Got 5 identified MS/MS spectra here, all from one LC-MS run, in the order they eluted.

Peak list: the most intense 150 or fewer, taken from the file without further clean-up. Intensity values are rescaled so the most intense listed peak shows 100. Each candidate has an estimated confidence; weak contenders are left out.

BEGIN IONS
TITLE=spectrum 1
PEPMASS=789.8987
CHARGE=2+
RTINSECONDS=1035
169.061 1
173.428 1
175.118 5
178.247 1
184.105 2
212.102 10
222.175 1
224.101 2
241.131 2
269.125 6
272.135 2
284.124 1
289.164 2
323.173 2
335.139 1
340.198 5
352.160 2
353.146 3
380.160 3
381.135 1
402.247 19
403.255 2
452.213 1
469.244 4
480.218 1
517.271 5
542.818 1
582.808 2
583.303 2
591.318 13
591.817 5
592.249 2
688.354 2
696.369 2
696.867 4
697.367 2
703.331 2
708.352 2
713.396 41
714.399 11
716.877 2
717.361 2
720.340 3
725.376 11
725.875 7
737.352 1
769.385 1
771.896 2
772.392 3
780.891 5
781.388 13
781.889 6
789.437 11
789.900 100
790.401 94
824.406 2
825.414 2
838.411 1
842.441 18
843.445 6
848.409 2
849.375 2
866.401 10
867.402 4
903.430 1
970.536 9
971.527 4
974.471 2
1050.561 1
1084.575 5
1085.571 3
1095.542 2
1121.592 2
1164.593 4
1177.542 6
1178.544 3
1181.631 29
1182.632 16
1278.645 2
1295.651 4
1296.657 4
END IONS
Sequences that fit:
1. (ac)-SGPNPNKEPVDLNR (99%)
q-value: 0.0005
Assignments: b2-H2O (169.061) | y1 (175.118) | internal-PN (212.102) | internal-GPN (269.125) | y2-NH3 (272.135) | b3 (284.124) | y2 (289.164) | internal-PNK (340.198) | b4-H2O (380.160) | b4-NH3 (381.135) | y3 (402.247) | internal-PNKE (469.244) | y4 (517.271) | y10-NH3(2+) (582.808) | y10(2+) (591.318) | y10(2+) M+1 (591.817) | y12-NH3(2+) (688.354) | y6-NH3 (696.369) | y12(2+) (696.867) | y12(2+) M+1 (697.367) | y6 (713.396) | y6 M+1 (714.399) | y13-NH3(2+) (716.877) | b7-NH3 (720.340) | y13(2+) (725.376) | y13(2+) M+1 (725.875) | b7 (737.352) | prec-H2O(2+) (780.891) | prec-NH3(2+) (781.388) | prec-NH3(2+) M+1 (781.889) | prec(2+) (789.900) | prec(2+) M+1 (790.401) | y7-NH3 (825.414) | a8 (838.411) | y7 (842.441) | y7 M+1 (843.445) | b8-NH3 (849.375) | b8 (866.401) | b8 M+1 (867.402) | y8 (970.536) | y9 (1084.575) | y9 M+1 (1085.571) | y10-NH3 (1164.593) | b11 (1177.542) | b11 M+1 (1178.544) | y10 (1181.631) | y10 M+1 (1182.632) | y11-NH3 (1278.645) | y11 (1295.651) | y11 M+1 (1296.657)

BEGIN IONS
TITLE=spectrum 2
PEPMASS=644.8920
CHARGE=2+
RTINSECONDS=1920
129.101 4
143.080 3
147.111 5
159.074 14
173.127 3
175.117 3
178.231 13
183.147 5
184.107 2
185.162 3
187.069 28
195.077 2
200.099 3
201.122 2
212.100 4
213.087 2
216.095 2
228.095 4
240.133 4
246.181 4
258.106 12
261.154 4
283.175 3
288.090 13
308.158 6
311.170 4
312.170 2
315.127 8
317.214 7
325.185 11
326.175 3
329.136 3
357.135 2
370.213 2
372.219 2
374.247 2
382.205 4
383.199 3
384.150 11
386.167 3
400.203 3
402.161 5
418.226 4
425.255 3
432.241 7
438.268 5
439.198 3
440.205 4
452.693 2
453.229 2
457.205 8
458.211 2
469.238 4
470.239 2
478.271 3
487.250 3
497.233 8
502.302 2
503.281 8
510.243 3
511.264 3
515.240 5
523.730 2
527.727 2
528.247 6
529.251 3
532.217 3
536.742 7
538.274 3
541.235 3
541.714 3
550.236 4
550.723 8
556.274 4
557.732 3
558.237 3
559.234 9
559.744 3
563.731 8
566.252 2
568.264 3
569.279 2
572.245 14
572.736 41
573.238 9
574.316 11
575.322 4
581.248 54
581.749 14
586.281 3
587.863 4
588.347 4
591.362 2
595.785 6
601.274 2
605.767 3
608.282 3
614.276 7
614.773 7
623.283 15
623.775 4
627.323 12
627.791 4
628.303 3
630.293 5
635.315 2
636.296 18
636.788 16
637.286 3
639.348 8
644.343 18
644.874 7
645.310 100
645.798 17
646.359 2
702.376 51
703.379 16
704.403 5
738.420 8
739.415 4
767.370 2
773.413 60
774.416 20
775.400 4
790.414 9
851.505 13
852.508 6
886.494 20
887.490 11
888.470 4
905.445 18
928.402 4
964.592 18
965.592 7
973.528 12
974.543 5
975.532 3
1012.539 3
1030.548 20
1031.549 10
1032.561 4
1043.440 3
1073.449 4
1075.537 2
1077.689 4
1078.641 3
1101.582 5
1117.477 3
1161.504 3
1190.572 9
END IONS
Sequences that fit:
1. NPILLVHQIGGK (90%)
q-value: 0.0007
Assignments: y1-H2O (129.101) | y1 (147.111) | a2 (184.107) | b2-NH3 (195.077) | b2 (212.100) | y3 (261.154) | b3-NH3 (308.158) | b3 (325.185) | b4 (438.268) | y5 (502.302) | y11(2+) (587.863) | y6 (639.348) | y7 (738.420) | y8 (851.505) | y8 M+1 (852.508) | y9 (964.592) | y9 M+1 (965.592)

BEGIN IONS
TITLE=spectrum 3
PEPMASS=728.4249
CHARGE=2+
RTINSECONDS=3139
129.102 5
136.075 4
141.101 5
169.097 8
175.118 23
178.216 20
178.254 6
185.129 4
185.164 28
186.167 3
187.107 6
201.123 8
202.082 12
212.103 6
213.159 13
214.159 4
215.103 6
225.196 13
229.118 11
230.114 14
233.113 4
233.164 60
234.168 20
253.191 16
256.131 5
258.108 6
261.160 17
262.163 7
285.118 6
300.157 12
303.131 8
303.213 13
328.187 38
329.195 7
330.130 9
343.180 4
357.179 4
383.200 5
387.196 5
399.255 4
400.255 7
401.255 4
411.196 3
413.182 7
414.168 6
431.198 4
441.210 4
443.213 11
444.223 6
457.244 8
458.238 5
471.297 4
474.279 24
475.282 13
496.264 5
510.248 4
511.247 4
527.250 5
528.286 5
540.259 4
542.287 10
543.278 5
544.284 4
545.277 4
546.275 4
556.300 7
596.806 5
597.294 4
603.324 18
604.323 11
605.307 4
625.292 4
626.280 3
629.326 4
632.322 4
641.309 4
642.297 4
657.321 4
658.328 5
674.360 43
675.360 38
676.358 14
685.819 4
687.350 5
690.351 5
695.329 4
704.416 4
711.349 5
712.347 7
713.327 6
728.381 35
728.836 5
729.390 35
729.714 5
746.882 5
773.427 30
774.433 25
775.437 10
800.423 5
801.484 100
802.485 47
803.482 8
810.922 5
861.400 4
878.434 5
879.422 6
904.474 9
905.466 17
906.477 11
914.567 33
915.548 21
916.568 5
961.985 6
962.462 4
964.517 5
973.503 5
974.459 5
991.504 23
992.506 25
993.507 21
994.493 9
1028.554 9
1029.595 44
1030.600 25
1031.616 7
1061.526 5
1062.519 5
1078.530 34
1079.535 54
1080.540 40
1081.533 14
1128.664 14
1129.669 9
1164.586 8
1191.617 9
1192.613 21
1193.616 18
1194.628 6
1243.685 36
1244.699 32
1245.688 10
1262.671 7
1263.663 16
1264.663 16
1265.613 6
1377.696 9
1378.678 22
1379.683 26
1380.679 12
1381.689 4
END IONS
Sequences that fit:
1. VLDVDLPTTITLR (99%)
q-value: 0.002
Assignments: y1 (175.118) | a2 (185.164) | a2 M+1 (186.167) | b2 (213.159) | internal-PTT (300.157) | b3 (328.187) | internal-DVD (330.130) | internal-LDVD (443.213) | b5 (542.287) | y7 (801.484) | y7 M+1 (802.485) | y7 M+2 (803.482) | y8 (914.567) | y9 (1029.595) | y9 M+1 (1030.600) | y10 (1128.664) | y10 M+1 (1129.669) | y11 (1243.685) | y11 M+1 (1244.699)

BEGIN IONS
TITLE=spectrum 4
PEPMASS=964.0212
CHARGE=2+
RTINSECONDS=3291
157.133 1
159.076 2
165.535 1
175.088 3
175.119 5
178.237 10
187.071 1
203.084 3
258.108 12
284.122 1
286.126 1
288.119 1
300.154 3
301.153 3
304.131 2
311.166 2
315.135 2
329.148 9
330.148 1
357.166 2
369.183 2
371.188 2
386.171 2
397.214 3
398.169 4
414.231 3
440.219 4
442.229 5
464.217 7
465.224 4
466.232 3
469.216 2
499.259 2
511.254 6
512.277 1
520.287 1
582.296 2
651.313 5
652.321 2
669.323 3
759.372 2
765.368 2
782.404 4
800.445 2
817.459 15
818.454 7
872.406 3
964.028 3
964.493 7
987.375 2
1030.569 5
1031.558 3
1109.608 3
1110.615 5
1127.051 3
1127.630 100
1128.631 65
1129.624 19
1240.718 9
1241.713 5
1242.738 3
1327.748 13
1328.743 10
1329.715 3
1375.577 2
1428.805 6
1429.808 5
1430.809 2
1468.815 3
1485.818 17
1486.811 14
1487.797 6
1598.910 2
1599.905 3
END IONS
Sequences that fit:
1. ADAALGTSLPGGVPLSTLMR (99%)
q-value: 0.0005
Assignments: a2 (159.076) | y1 (175.119) | b2 (187.071) | b3 (258.108) | a4 (301.153) | b4 (329.148) | b5 (442.229) | b6 (499.259) | y4 (520.287) | b7-H2O (582.296) | b8-H2O (669.323) | b9-H2O (782.404) | y7-NH3 (800.445) | y7 (817.459) | prec(2+) (964.028) | y10 (1030.569) | y11-H2O (1109.608) | y11-NH3 (1110.615) | y11 (1127.630) | y11 M+1 (1128.631) | y12 (1240.718) | y12 M+1 (1241.713) | y13 (1327.748) | y13 M+1 (1328.743) | y14 (1428.805) | y14 M+1 (1429.808) | y14 M+2 (1430.809) | y15-NH3 (1468.815) | y15 (1485.818) | y15 M+1 (1486.811) | y16 (1598.910) | y16 M+1 (1599.905)

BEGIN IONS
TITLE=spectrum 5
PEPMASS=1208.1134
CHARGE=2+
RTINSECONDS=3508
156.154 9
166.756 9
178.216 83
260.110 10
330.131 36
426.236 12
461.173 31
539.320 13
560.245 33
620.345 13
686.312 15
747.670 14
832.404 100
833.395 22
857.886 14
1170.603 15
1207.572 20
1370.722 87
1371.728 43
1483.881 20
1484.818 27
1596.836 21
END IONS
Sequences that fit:
1. DVDMVMQILPTNLIPDDTEKK (90%)
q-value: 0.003
Assignments: internal-MQ (260.110) | b3 (330.131) | internal-LPTN (426.236) | b4 (461.173) | internal-PTNLI (539.320) | b5 (560.245) | y7 (832.404) | y12 (1370.722) | y12 M+1 (1371.728)

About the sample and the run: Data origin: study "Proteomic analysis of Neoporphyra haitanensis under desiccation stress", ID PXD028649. Sample origin: Pyropia haitanensis. Recorded for this sample: material: thalli; treatment: desiccation to 5% relative water content. The enzyme used for digestion was trypsin. Which instrument and fragmentation? Orbitrap Fusion Lumos and HCD.